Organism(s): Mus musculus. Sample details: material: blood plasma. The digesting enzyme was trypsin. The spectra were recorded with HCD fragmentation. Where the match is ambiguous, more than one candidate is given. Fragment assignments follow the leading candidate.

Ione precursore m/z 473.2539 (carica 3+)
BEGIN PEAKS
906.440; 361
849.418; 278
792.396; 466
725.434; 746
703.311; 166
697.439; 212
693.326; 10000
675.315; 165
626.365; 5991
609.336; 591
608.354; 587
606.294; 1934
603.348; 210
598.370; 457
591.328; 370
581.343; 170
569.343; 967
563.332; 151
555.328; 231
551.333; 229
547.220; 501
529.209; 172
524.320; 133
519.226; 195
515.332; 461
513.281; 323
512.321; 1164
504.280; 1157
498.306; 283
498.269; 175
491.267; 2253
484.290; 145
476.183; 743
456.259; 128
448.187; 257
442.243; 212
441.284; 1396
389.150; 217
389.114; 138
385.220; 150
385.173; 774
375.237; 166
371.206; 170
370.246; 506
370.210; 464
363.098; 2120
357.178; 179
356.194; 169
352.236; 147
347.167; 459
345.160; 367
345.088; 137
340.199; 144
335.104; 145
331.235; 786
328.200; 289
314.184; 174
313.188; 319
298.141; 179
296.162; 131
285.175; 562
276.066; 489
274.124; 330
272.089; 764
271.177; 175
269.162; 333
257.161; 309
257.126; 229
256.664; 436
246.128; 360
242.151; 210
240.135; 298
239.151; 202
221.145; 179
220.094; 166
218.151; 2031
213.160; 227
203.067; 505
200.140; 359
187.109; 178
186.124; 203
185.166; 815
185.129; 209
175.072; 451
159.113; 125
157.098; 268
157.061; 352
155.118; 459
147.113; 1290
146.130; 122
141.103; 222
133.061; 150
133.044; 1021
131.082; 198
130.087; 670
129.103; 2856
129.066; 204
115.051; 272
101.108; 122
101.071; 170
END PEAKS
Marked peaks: 147.11 y1, 218.15 y2, 331.24 y3, 491.27 y4, 606.29 y5, 693.33 y6, 347.17 y6^2, 792.40 y7, 849.42 y8, 906.44 y9, 257.16 b2, 370.25 b3, 441.28 b4, 221.15 b4^2, 512.32 b5, 256.66 b5^2, 569.34 b6, 285.18 b6^2, 626.37 b7, 725.43 b8, 129.10 y1-18, 130.09 y1-17, 200.14 y2-18, 675.32 y6-18, 239.15 b2-18, 240.14 b2-17, 352.24 b3-18, 551.33 b6-18, 608.35 b7-18, 609.34 b7-17, 101.11 a1, 598.37 a7, 697.44 a8, 115.05 int. GG, 129.07 int. AG, 157.10 int. GV, 159.11 int. VS-28, 175.07 int. SD-28, 185.13 int. LA, 187.11 int. VS, 203.07 int. SD, 242.15 int. QL, 246.13 int. C[+57.0215]L-28, 257.13 int. AAGG, 274.12 int. C[+57.0215]L, 276.07 int. DC[+57.0215], 313.19 int. QLA, 345.09 int. SDC[+57.0215]-18, 345.16 int. C[+57.0215]LA, 363.10 int. SDC[+57.0215], 389.15 int. DC[+57.0215]L, 476.18 int. SDC[+57.0215]L, 101.07 immonium Q, 133.04 immonium C(cam)
Hits:
1. KQLAAGGVSDC[+57.0215]LAK - confident, 99%
Modified residues: carbamidomethylation on C11
Formula: C59H104N18O20S
Monoisotopic mass: 1416.7395 Da
Precursor error: +0.3 ppm
From protein: Plasminogen (Plg, P20918)
Location: 39-52
Protein's organism: Mus musculus
Measured neutral mass: 1416.740 Da